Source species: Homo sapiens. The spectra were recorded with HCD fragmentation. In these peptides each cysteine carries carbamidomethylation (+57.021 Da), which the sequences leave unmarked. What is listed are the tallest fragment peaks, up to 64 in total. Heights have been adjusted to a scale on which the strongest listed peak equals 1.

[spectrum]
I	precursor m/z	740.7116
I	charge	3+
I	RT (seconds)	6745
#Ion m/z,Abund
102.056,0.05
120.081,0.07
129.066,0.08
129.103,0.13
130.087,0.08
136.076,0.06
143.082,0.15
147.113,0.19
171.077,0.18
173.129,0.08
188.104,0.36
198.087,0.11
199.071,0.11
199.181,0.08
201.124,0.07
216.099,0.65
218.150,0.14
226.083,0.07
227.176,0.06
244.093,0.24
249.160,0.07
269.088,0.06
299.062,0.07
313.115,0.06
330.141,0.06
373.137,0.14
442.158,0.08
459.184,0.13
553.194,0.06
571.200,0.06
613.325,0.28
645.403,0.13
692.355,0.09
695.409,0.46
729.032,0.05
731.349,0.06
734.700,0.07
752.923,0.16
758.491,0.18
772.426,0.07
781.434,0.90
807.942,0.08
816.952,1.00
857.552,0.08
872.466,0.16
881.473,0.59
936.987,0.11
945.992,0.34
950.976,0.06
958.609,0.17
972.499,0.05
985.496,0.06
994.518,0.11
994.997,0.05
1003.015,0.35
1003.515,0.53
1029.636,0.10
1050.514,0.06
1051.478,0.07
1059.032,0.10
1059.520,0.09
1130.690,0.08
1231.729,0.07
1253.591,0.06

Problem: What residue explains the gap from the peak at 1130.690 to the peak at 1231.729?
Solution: For a gap of 101.039, the match is threonine (T), with residue mass 101.048.

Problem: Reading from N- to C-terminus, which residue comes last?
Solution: Lysine, written K.

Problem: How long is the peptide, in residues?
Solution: Length: 22 residues.

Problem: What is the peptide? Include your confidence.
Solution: NTNEEAGDGTTTATVLARSIAK (near certain)

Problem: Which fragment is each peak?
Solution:
immonium E	102.06
internal-AG	129.07
y1-H2O	129.10
y1-NH3	130.09
y1	147.11
a2	188.10
b2-H2O	198.09
b2-NH3	199.07
y2-NH3	201.12
b2	216.10
y2	218.15
internal-NE-H2O	226.08
internal-NE	244.09
b3-NH3	313.12
b3	330.14
internal-NEE	373.14
b4-NH3	442.16
b4	459.18
b5-NH3	571.20
y6	645.40
y14^2	695.41
parent-H2O^3	734.70
y15^2	752.92
y7	758.49
y16-H2O^2	772.43
y16^2	781.43
y17-H2O^2	807.94
y17^2	816.95
y8	857.55
y18-H2O^2	872.47
y18^2	881.47
y19-H2O^2	936.99
y19^2	945.99
y9	958.61
y20^2	1003.02
y20^2 13C	1003.52
y10	1029.64
y11	1130.69
y12	1231.73

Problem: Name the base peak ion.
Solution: m/z 816.952 represents y17^2, namely the last 17 residues (AGDGTTTATVLARSIAK), charge 2+.

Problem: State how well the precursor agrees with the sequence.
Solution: By calculation the m/z is 740.7083, which means an error of +4.5 ppm.